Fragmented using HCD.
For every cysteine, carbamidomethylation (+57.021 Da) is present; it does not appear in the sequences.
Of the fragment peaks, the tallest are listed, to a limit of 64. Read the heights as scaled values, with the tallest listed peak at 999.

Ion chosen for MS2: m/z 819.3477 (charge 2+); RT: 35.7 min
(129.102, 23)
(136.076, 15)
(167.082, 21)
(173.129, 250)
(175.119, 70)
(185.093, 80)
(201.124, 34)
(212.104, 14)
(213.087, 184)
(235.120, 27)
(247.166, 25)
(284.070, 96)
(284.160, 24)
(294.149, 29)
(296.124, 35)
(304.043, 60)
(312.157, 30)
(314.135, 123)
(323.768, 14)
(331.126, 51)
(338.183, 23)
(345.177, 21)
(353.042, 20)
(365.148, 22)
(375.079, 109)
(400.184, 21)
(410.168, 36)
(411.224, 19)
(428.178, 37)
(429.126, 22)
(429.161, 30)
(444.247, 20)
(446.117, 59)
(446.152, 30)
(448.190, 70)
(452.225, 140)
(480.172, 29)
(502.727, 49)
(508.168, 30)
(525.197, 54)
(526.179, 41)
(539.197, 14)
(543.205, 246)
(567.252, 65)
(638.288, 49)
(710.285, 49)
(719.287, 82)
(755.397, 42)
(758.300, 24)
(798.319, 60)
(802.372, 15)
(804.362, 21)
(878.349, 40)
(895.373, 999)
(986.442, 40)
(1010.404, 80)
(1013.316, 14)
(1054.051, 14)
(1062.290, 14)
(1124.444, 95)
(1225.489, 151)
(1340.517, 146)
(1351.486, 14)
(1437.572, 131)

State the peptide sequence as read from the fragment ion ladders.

Precursor at m/z 819.3477 and 2+, hence neutral mass 1636.681 Da.

y ions read from the C-terminal end; the starting point is water plus a proton (19.018):
y1 175.119: +156.101 = R
y2 338.183: +163.064 = Y
y3 452.225: +114.042 = N
y4 567.252: +115.027 = D
y5 638.288: +71.036 = A
y6 798.319: +160.031 = C(+57.02)
y7 895.373: +97.054 = P
y8 1010.404: +115.031 = D
y9 1124.444: +114.040 = N
y10 1225.489: +101.045 = T
y11 1340.517: +115.028 = perhaps D
y12 1437.572: +97.055 = P
The whole peptide (MH+) lies 200.12 above the last y ion, matching perhaps L/I + S, or T + V (order unknown)

Putting the steps together: [200.12]P[115.028]TNDPCADNYR. This is not a full sequence.

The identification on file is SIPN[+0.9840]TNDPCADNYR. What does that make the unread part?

SI weighs 200.116, for the gap of 200.12.
N[+0.9840] weighs 115.027, for the gap of 115.028.
Total: 1636.679 Da calculated, 1636.681 Da from the precursor.

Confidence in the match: 0.99
Fragment assignments:
895.373  y7
173.129  a2
543.205  internal-PN[+0.9840]TND
213.087  internal-PN[+0.9840]
1225.489  y10
1340.517  y11
452.225  y3
1437.572  y12
314.135  internal-PN[+0.9840]T
1124.444  y9
719.287  y12++
1010.404  y8
185.093  internal-PN[+0.9840]-CO
448.190  y7++
175.119  y1
567.252  y4
798.319  y6
331.126  internal-N[+0.9840]TN
638.288  y5
710.285  y12-H2O++
878.349  y7-NH3
428.178  internal-PN[+0.9840]TN
296.124  internal-PN[+0.9840]T-H2O
201.124  b2
446.152  internal-N[+0.9840]TND
338.183  y2
136.076  imm(Y)